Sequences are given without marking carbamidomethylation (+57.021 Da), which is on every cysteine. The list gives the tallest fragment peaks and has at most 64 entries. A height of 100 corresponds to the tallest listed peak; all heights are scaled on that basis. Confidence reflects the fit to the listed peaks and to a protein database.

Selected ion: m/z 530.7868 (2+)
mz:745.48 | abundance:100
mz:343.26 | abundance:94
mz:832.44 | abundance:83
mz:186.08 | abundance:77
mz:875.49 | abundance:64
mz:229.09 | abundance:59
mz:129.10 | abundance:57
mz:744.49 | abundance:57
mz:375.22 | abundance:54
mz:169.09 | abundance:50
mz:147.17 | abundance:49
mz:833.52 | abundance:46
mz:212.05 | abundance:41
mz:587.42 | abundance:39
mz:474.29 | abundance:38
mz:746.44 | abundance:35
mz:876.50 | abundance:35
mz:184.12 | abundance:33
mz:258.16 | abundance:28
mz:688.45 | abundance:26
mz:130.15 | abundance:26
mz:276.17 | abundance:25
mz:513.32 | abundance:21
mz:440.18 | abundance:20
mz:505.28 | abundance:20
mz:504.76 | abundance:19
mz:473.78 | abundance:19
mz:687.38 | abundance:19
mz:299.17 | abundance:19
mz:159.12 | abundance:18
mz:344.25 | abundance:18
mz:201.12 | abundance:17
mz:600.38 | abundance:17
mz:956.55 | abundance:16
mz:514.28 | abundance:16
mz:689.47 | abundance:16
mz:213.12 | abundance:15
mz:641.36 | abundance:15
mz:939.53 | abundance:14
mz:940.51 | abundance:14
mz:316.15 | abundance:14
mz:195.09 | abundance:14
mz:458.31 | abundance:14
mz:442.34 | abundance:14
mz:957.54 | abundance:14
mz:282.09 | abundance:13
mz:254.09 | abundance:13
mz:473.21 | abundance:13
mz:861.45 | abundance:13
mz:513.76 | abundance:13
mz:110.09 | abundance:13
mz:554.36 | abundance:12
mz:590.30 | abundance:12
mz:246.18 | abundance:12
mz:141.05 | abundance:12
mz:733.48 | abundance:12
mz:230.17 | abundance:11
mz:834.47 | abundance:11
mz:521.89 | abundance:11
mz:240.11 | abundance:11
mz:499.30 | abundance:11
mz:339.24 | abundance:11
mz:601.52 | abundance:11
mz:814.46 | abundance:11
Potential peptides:
1. NNSGTLVVEK - 99%
Modifications: none
Chemical formula: C44H77N13O17
Precursor mass error: +2.8 ppm
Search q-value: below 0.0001
Protein match: UvrABC system protein A (uvrA, A9A4M2)
Order not shown by the fragments: none
Peak labels:
m/z 147.17: y1
m/z 276.17: y2
m/z 375.22: y3
m/z 474.29: y4
m/z 587.42: y5
m/z 688.45: y6
m/z 745.48: y7
m/z 832.44: y8
m/z 473.78: y9^2+
m/z 229.09: b2
m/z 316.15: b3
m/z 129.10: y1-H2O
m/z 258.16: y2-H2O
m/z 814.46: y8-H2O
m/z 212.05: b2-NH3
m/z 299.17: b3-NH3
m/z 201.12: a2
m/z 521.89: parent-H2O^2+
m/z 746.44: y7 13C
m/z 833.52: y8 13C

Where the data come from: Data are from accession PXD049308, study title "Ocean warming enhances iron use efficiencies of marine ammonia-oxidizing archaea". Sample organism: Nitrosopumilus maritimus SCM1. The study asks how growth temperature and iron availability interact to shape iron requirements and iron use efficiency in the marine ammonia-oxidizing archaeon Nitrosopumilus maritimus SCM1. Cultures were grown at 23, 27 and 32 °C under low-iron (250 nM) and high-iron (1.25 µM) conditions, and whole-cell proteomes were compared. Sample conditions: strain: SCM1; material: whole cells; medium: trace metal clean medium with 1 mM ammonia. The proteins underwent trypsin digestion. These spectra were measured on Orbitrap Fusion. Fragment m/z values are accurate only to about 0.5.